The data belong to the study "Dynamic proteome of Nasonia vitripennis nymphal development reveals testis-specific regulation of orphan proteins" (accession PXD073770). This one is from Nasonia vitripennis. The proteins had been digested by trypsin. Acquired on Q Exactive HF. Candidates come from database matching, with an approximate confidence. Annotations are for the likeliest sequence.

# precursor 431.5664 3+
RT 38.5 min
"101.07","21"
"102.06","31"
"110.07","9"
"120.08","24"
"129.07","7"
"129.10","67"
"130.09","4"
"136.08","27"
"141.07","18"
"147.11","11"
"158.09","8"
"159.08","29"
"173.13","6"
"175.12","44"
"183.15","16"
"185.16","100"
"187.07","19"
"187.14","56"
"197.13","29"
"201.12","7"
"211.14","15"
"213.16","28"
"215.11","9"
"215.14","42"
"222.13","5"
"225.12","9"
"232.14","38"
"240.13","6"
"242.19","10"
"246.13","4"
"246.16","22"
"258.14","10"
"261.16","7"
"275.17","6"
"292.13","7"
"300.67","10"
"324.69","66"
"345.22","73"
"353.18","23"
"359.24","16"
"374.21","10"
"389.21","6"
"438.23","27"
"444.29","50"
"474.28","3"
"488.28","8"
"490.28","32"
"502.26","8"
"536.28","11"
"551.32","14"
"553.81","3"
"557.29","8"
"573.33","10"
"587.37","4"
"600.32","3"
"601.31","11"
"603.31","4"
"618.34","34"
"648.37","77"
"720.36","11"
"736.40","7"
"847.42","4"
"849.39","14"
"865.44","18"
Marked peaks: y1+ +R at 175.12 | y2+ +G at 232.14 | y3+ +I at 345.22 | y4+ +V at 444.29 | y5+ +E at 573.33 | y6+ +Y at 736.40 | y7+ +E at 865.44 | y9++ +LK at 553.81 | y10++ +E at 618.34 | b2+ +GE at 187.07 | b5+ +LKE at 557.29 | b6+ +Y at 720.36 | b7+ +E at 849.39 | y1-NH3+ at 158.09 | y2-NH3+ at 215.11 | y7-H2O+ at 847.42 | a2+ at 159.08 | imm. E at 102.06 | imm. Y at 136.08
Peptide: GELKEYEVIGR
P(correct): 99%
Mods: none
Formula: C57H93N15O19
Monoisotopic mass: 1291.6772 Da
Mass error: +0.1 ppm
Explained intensity: 33%
Cleavages seen: 9 of 10
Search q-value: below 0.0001
Order not shown by the fragments: L3-K4